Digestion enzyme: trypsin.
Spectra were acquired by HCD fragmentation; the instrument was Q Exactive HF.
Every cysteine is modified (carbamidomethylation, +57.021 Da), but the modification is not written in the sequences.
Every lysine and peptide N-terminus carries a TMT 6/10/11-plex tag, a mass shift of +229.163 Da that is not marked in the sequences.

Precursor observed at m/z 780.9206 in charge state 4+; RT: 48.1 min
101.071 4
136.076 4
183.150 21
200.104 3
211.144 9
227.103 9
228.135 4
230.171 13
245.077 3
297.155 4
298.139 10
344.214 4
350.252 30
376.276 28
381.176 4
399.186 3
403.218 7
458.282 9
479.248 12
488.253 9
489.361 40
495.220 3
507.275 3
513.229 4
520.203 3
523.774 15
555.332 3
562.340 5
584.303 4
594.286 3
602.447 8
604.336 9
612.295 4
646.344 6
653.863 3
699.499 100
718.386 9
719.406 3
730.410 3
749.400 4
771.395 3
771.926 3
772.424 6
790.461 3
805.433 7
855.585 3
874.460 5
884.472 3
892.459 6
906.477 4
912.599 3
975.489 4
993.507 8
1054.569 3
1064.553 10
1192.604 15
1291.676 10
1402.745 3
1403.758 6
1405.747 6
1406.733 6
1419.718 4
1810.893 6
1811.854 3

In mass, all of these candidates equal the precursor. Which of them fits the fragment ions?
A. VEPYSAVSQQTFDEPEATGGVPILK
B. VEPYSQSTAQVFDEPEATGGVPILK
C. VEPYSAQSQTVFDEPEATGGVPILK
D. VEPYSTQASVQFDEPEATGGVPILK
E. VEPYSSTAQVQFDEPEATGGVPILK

E: VEPYSSTAQVQFDEPEATGGVPILK. Matched ions (b and y): 13 for A, 14 for B, 13 for C, 16 for D and 18 for E.

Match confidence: almost certain
Peak labels: y4 at 699.499; y2 at 489.361; y4^2 at 350.252; y1 at 376.276; internal PI-CO at 183.150; b9 at 1192.604; intact tag at 230.171; b10 at 1291.676; internal PEA at 298.139; b8 at 1064.553; internal PI at 211.144; b2 at 458.282; b4 at 718.386; internal EP at 227.103; y3 at 602.447; b7 at 993.507; b5 at 805.433; b6 at 892.459; b14 at 1810.893; b6-H2O at 874.460; b11 at 1419.718; Imm-Y at 136.076; internal PEATGG at 513.229; b7-H2O at 975.489; internal QV at 228.135; y15-H2O^2 at 906.477; Imm-Q at 101.071; internal PEAT at 399.186; y7 at 912.599; internal AQ at 200.104; internal DE at 245.077; internal QFDE at 520.203; b3 at 555.332; y6 at 855.585